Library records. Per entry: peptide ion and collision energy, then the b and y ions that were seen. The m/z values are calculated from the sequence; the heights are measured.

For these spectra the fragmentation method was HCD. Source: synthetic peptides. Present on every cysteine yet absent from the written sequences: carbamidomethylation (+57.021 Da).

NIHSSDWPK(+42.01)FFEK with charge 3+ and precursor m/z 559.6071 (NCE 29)
```text
147.113 15 y1
228.134 2 b2
276.155 5 y2
365.193 11 b3
419.229 100 y6²⁺
420.685 5 b7²⁺
423.224 8 y3
452.225 5 b4
512.269 5 y7²⁺
539.257 2 b5
570.292 29 y4
654.284 59 b6
725.344 4 y11²⁺
740.398 32 y5
837.451 89 y6
840.363 24 b7
```

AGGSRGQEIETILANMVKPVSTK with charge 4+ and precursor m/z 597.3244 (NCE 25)
```text
129.066 8 b2
147.113 5 y1
307.654 4 b7²⁺
335.193 4 y3
372.175 25 b8²⁺
396.565 3 y11³⁺
428.717 24 b9²⁺
429.220 10 b5
434.261 2 y4
445.262 2 y8²⁺
467.943 3 y13³⁺
493.239 26 b10²⁺
502.284 8 y9²⁺
531.314 6 y5
537.802 28 y10²⁺
543.762 13 b11²⁺
594.344 72 y11²⁺
600.304 2 b12²⁺
614.300 9 b7
619.328 2 b18³⁺
650.886 44 y12²⁺
656.846 3 b13²⁺
659.409 4 y6
701.410 100 y13²⁺
734.403 4 y20³⁺
743.343 60 b8
747.395 6 b22³⁺
753.411 29 y21³⁺
758.477 2 y7
765.932 94 y14²⁺
772.418 38 y22³⁺
822.474 11 y15²⁺
856.427 13 b9
886.995 3 y16²⁺
985.470 9 b10
1003.560 5 y9
1074.598 5 y10
1086.517 3 b11
1187.682 3 y11
```

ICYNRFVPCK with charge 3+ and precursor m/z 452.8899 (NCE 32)
```text
147.113 20 y1
274.122 7 b2
307.143 30 y2
354.168 2 b5²⁺
403.721 1 y6²⁺
404.196 100 y3
460.742 5 y7²⁺
503.265 3 y4
542.274 33 y8²⁺
622.289 47 y9²⁺
650.333 1 y5
707.329 1 b5
806.434 1 y6
854.398 2 b6
920.477 5 y7
953.466 2 b7
1083.540 1 y8
```

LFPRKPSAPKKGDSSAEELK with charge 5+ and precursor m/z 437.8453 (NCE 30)
```text
147.113 91 y1
260.197 94 y2
261.160 45 b2
355.180 7 y10³⁺
389.239 40 y3
449.269 10 b8²⁺
503.956 11 b14³⁺
518.282 100 y4
532.967 22 b15³⁺
556.646 18 b16³⁺
589.319 48 y5
599.660 11 b17³⁺
644.841 12 y12²⁺
676.351 10 y6
763.383 8 y7
772.402 10 y15²⁺
834.465 10 b16²⁺
897.531 8 b8
```

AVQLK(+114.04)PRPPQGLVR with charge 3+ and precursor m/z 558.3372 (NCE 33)
```text
171.113 13 b2
175.119 8 y1
299.171 16 b3
383.732 3 y7²⁺
412.255 3 b4
444.293 2 y4
461.783 2 y8²⁺
510.309 100 y9²⁺
631.378 43 y10²⁺
654.393 3 b5
669.404 2 y6
687.920 80 y11²⁺
751.949 91 y12²⁺
766.457 13 y7
801.484 2 y13²⁺
```

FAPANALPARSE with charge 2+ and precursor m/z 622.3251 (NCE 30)
```text
148.060 2 y1
219.113 8 b2
316.166 4 b3
387.203 2 b4
391.194 2 y3
462.231 2 y4
501.246 1 b5
513.272 93 y10²⁺
548.791 7 y11²⁺
559.283 100 y5
572.283 3 b6
672.367 31 y6
685.367 2 b7
743.405 18 y7
857.448 34 y8
928.485 16 y9
1025.537 20 y10
```

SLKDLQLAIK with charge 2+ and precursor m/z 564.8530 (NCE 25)
```text
147.113 20 y1
201.123 13 b2
260.197 11 y2
329.218 3 b3
331.234 7 y3
399.740 3 b7²⁺
435.258 5 b8²⁺
444.245 9 b4
444.318 5 y4
464.795 100 y8²⁺
491.800 1 b9²⁺
521.337 8 y9²⁺
557.329 5 b5
572.377 7 y5
685.388 4 b6
685.461 12 y6
798.472 4 b7
800.488 43 y7
869.509 14 b8
928.583 27 y8
982.593 12 b9
```

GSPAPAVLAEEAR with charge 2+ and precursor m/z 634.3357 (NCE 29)
```text
145.061 1 b2
175.119 1 y1
242.114 14 b3
246.156 4 y2
313.151 15 b4
375.199 2 y3
478.264 66 y9²⁺
481.241 1 b6
504.241 4 y4
513.783 4 y10²⁺
562.309 23 y11²⁺
575.278 14 y5
580.309 2 b7
688.362 20 y6
787.431 14 y7
858.468 9 y8
955.521 100 y9
1026.558 8 y10
1123.611 4 y11
```

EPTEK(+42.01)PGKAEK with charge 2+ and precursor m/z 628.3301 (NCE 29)
```text
147.113 11 y1
227.103 2 b2
276.155 5 y2
328.150 1 b3
347.193 11 y3
400.237 5 y7²⁺
464.759 4 y8²⁺
475.287 2 y4
515.282 16 y9²⁺
532.309 5 y5
563.809 20 y10²⁺
627.298 5 b5
629.362 100 y6
799.467 21 y7
928.510 6 y8
980.505 1 b9
1029.557 10 y9
1109.547 4 b10
```

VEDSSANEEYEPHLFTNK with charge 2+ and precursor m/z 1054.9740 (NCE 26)
```text
147.113 6 y1
229.118 15 b2
261.156 16 y2
344.145 17 b3
362.203 22 y3
431.177 8 b4
509.272 49 y4
518.209 6 b5
589.246 6 b6
622.356 19 y5
703.289 6 b7
759.415 7 y6
796.373 7 y13²⁺
832.332 11 b8
839.889 7 y14²⁺
856.468 100 y7
883.405 21 y15²⁺
940.919 26 y16²⁺
961.375 9 b9
985.510 27 y8
1005.440 7 y17²⁺
1148.573 35 y9
1253.480 9 b11
1277.616 36 y10
1406.659 21 y11
1487.592 14 b13
1520.702 30 y12
1591.739 11 y13
1600.676 12 b14
1678.771 8 y14
1747.745 10 b15
```

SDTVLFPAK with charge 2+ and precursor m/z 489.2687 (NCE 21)
```text
147.113 3 y1
203.066 39 b2
218.150 2 y2
304.114 27 b3
315.203 32 y3
337.715 2 y6²⁺
388.239 18 y7²⁺
403.182 17 b4
462.271 49 y4
516.266 11 b5
575.355 100 y5
663.335 4 b6
674.424 37 y6
775.471 56 y7
890.498 3 y8
```

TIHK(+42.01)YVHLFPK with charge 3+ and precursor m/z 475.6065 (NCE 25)
```text
147.113 4 y1
215.139 10 b2
244.166 14 y2
321.192 4 y5²⁺
352.198 6 b3
391.234 5 y3
452.258 2 y7²⁺
461.251 13 b7²⁺
504.318 5 y4
517.793 11 b8²⁺
522.303 2 b4
537.311 19 y8²⁺
591.327 13 b9²⁺
605.840 100 y9²⁺
639.853 2 b10²⁺
641.377 5 y5
662.382 3 y10²⁺
685.367 3 b5
740.445 2 y6
784.435 3 b6
903.509 4 y7
1073.614 2 y8
```

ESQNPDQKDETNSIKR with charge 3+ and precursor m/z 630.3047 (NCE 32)
```text
175.119 11 y1
217.082 3 b2
252.169 2 y4²⁺
303.214 5 y2
309.190 1 y5²⁺
345.140 4 b3
359.714 5 y6²⁺
416.298 4 y3
424.235 2 y7²⁺
459.183 3 b4
481.749 4 y8²⁺
503.330 9 y4
545.796 7 y9²⁺
609.826 15 y10²⁺
617.373 13 y5
667.339 14 y11²⁺
715.865 100 y12²⁺
718.421 13 y6
772.887 26 y13²⁺
836.916 4 y14²⁺
847.463 8 y7
880.432 5 y15²⁺
962.490 15 y8
1090.585 6 y9
1218.644 2 y10
1333.671 1 y11
```